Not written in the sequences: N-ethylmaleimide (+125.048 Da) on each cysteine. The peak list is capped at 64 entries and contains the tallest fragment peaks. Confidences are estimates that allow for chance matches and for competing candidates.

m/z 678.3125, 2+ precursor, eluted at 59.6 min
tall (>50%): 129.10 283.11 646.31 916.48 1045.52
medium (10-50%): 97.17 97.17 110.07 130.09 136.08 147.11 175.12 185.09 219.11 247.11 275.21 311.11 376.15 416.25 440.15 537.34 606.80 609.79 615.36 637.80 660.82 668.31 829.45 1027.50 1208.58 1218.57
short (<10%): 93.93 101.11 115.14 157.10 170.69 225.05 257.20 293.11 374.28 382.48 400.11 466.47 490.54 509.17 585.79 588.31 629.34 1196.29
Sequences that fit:
* M(+15.99)YESYEYVKK - very strong, 99%
Modified residues: oxidation on M1
Chemical formula: C62H90N12O20S
Calculated mass: 1354.6115 Da
Precursor error: -0.8 ppm
Intensity explained: 69%
Backbone bonds with an ion: 8 of 9
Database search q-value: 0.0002
Species: Drosophila melanogaster
Precursor neutral mass: 1354.610 Da
Order not fixed by the main ion series: Y5-E6
Interpreted peaks: 101.11: Imm-K, 129.10: y1-H2O, 130.09: y1-NH3, 136.08: Imm-Y, 147.11: y1, 247.11: b2-CH4SO, 257.20: y2-H2O, 275.21: y2, 283.11: a2, 293.11: internal YE, 311.11: b2, 374.28: y3, 376.15: b3-CH4SO, 440.15: b3, 509.17: b4-H2O, 537.34: y4, 646.31: precursor-CH4SO²⁺, 829.45: y6, 916.48: y7, 1027.50: y8-H2O, 1045.52: y8, 1208.58: y9

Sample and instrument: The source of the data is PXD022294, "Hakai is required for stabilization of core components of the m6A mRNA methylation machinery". organism=Drosophila melanogaster. Sample details: strain: S2R+; material: cells; genotype: control knockdown (lacZ dsRNA). For digestion, trypsin was used. Setup: Q Exactive Plus, HCD.